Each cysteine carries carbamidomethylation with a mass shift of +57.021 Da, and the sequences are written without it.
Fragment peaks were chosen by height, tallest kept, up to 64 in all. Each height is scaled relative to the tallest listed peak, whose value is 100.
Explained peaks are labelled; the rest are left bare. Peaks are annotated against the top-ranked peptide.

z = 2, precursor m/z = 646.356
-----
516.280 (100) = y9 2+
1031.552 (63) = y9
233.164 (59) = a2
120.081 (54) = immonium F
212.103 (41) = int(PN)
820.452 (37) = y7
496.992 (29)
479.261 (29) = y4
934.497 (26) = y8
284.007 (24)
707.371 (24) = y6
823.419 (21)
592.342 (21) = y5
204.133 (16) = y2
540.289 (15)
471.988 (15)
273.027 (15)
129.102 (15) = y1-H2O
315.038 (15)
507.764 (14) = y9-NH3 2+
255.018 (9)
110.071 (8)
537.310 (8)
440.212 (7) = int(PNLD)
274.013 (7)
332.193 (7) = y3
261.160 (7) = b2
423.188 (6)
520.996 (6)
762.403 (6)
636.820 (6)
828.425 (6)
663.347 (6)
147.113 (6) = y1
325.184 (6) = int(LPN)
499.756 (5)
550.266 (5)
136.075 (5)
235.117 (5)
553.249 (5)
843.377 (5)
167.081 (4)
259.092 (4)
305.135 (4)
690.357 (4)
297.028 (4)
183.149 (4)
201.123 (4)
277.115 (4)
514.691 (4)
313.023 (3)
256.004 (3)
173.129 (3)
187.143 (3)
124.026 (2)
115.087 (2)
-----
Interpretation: FLPNLDLFQGK 0.99
Chemical formula: C62H94N14O16
Monoisotopic mass: 1290.6972 Da
Explained intensity: 65%
Residues whose order the peaks leave open: F1-L2

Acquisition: Material from Homo sapiens was analysed. For these spectra the fragmentation method was HCD.